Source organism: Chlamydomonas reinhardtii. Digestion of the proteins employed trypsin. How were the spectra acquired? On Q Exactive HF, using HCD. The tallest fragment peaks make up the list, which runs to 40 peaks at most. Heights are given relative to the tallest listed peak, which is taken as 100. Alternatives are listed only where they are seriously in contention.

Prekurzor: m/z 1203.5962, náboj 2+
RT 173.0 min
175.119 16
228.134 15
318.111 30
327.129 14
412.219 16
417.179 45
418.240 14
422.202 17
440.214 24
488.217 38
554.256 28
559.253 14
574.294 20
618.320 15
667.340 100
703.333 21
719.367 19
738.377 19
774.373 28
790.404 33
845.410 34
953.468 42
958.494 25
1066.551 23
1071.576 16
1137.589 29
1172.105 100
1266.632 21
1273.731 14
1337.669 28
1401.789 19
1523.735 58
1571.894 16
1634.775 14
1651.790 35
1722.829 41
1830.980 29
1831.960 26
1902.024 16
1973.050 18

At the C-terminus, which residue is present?
Arginine (R)

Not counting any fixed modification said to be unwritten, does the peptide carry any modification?
None.

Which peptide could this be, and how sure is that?
QQSINLAQGEAEALYATAEATAR, very high, 99%

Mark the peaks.
b6-NH3 at 667.340 | y15 at 1523.735 | y9 at 953.468 | y17 at 1722.829 | y16 at 1651.790 | y8 at 790.404 | y11 at 1137.589 | b5-NH3 at 554.256 | y13 at 1337.669 | b4-NH3 at 440.214 | y10 at 1066.551 | y12 at 1266.632 | y7 at 719.367 | b7-NH3 at 738.377 | y1 at 175.119 | int(IN) at 228.134 | y6 at 618.320 | b3-NH3 at 327.129 | y4 at 418.240 | y16-NH3 at 1634.775

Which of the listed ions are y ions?
y1, y4, y6, y7, y8, y9, y10, y11, y12, y13, y15, y16 and y17.

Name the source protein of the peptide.
Band 7 domain-containing protein (CHLRE_19g750847v5, A0A2K3CNF3), residues 291 to 313.

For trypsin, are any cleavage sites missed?
It has none.